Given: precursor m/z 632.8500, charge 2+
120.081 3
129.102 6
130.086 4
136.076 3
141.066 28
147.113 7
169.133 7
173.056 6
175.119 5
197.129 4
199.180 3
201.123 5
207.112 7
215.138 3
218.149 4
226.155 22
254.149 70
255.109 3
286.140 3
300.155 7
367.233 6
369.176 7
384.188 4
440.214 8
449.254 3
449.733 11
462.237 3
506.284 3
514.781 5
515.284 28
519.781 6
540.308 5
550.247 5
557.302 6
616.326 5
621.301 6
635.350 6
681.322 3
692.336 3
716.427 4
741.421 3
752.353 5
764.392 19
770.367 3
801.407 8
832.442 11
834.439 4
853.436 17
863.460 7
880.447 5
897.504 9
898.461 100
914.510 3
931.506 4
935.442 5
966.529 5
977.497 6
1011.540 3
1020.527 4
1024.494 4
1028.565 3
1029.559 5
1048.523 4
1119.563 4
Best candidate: [Carbamyl]-PLLPGQTPEAAK
Match probability: 0.99
Next best: none found
Modified residues: carbamylation on the N-terminus
Elemental formula: C56H93N15O18
Error: +2.5 ppm
Matched intensity: 58%
Bonds covered: 8 of 11
Protein: Protein NDRG2 (NDRG2, Q9UN36)
Organism: Homo sapiens
Residues the ladder does not order: G5-Q6, P8-A10
What each peak is:
129.102	y1-18
130.086	y1-17
141.066	b1
147.113	y1
201.123	y2-17
218.149	y2
226.155	a2
254.149	b2
300.155	y6-17^2
367.233	b3
369.176	int. PEAA
384.188	int. PGQT
449.733	y9^2
515.284	y5
616.326	y6
801.407	y8
880.447	y9-18
898.461	y9
1011.540	y10
Another precursor seems to contribute: DSSNVEEAFLR, charge 2, m/z 633.80; its peaks: y1 175.119, y5 635.350, y6 764.392, y7 863.460, y8 977.497

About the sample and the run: The material is from Homo sapiens. Recorded for this sample: run type: fraction series; strain: HEK293; material: cells; fraction: 04. The enzyme used for digestion was trypsin. The spectra were recorded with HCD fragmentation.